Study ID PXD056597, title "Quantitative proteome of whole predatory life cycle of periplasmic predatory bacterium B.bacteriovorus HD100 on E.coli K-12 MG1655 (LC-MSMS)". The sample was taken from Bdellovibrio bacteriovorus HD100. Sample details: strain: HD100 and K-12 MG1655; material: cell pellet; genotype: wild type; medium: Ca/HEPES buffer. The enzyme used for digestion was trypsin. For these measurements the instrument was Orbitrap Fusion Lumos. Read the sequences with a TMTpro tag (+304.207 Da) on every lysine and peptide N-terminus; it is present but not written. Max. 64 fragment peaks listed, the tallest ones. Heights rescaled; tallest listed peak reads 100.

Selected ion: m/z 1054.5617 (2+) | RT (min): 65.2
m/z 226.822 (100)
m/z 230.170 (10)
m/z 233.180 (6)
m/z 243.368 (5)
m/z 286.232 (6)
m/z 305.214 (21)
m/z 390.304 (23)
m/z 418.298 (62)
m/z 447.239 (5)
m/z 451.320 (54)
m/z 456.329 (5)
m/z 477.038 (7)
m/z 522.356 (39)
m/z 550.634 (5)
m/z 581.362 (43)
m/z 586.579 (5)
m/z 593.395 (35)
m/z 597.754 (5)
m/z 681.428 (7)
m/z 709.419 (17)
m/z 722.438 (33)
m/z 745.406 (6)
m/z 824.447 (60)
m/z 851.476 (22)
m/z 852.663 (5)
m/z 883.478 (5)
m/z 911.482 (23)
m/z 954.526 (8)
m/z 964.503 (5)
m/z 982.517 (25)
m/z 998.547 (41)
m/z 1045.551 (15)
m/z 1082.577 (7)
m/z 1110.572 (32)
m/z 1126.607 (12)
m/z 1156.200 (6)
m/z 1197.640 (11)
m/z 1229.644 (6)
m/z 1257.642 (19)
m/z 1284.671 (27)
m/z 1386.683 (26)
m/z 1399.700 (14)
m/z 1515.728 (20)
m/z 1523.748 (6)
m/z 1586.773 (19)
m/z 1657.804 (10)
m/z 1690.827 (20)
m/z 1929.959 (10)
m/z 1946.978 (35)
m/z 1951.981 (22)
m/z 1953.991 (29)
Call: LYQDSAQFEEAAK
ID confidence: very high, 99%
Next best: -
Calculated mass: 2107.1083 Da
Precursor mass error: +0.3 ppm
Share of listed intensity explained: 73%
Bond coverage: 12 of 12
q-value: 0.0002
Source protein: Adventurous gliding motility protein U (B9G79_14345, A0A1Z3NB59)
Residues: 757-769
Species: Bdellovibrio bacteriovorus
Measured neutral mass: 2107.109 Da
Order not shown by the fragments: none
What each peak is:
| m/z | ion |
|---|---|
| 451.320 | y1 |
| 522.356 | y2 |
| 593.395 | y3 |
| 722.438 | y4 |
| 851.476 | y5 |
| 998.547 | y6 |
| 1126.607 | y7 |
| 1197.640 | y8 |
| 1284.671 | y9 |
| 1399.700 | y10 |
| 1690.827 | y12 |
| 418.298 | b1 |
| 581.362 | b2 |
| 709.419 | b3 |
| 824.447 | b4 |
| 911.482 | b5 |
| 982.517 | b6 |
| 1110.572 | b7 |
| 1257.642 | b8 |
| 1386.683 | b9 |
| 1515.728 | b10 |
| 1586.773 | b11 |
| 1657.804 | b12 |
| 964.503 | b6-18 |
| 390.304 | a1 |
| 681.428 | a3 |
| 883.478 | a5 |
| 954.526 | a6 |
| 1082.577 | a7 |
| 1229.644 | a8 |
| 1045.551 | precursor-18^2 |
| 305.214 | tag ion |